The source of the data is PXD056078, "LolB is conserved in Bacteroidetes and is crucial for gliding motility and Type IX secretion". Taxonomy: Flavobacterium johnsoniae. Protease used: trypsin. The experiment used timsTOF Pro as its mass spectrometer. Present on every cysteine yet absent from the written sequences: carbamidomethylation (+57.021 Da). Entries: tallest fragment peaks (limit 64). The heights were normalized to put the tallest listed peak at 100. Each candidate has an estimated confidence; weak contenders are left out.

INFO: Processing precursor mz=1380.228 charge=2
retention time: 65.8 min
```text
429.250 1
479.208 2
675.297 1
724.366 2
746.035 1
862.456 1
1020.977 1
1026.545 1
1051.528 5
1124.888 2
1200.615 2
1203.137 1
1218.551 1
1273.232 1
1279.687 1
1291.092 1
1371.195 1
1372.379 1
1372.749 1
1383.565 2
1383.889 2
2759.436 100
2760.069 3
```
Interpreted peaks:
| m/z | ion |
|---|---|
| 2759.436 | precursor |
| 1051.528 | b(11) |
| 862.456 | y(8) |
| 1371.195 | precursor-H2O++ |
| 429.250 | y(4)-NH3 |
| 1279.687 | b(13)-H2O |
Suggested sequence: EAGVPDGVINVVFGDALMITDTVLASR, probability 60%; or none of these, probability 40%